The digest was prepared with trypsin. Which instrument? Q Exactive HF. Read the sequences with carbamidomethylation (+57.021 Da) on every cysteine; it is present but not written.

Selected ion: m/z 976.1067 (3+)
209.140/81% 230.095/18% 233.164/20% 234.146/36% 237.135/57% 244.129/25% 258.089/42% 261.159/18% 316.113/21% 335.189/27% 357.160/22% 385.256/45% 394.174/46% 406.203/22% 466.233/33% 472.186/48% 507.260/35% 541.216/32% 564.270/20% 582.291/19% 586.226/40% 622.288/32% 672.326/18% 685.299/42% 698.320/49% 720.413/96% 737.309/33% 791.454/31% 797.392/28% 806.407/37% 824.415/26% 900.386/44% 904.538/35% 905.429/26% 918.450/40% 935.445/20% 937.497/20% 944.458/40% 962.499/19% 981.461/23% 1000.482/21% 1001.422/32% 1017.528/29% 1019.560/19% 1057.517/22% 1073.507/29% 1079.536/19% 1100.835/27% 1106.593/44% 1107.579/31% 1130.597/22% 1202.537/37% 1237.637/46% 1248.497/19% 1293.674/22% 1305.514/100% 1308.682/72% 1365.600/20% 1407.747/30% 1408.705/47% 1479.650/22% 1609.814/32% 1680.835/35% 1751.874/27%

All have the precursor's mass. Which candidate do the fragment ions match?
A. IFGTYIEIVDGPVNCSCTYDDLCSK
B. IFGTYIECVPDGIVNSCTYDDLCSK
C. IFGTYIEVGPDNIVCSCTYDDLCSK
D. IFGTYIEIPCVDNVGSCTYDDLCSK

D: IFGTYIEIPCVDNVGSCTYDDLCSK. Match counts for b and y ions: 12 for A, 11 for B, 11 for C and 15 for D.

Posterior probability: 99%
Assignments: 233.164 a2, 234.146 y2, 244.129 VGS internal, 261.159 b2, 357.160 PCV internal, 394.174 y3, 472.186 PCVD internal, 507.260 y4, 582.291 b5, 586.226 PCVDN internal, 622.288 y5, 685.299 PCVDNV internal, 737.309 y6, 806.407 b7-H2O, 824.415 b7, 900.386 y7, 937.497 b8, 1001.422 y8, 1248.497 y10, 1293.674 b11, 1305.514 y11, 1408.705 b12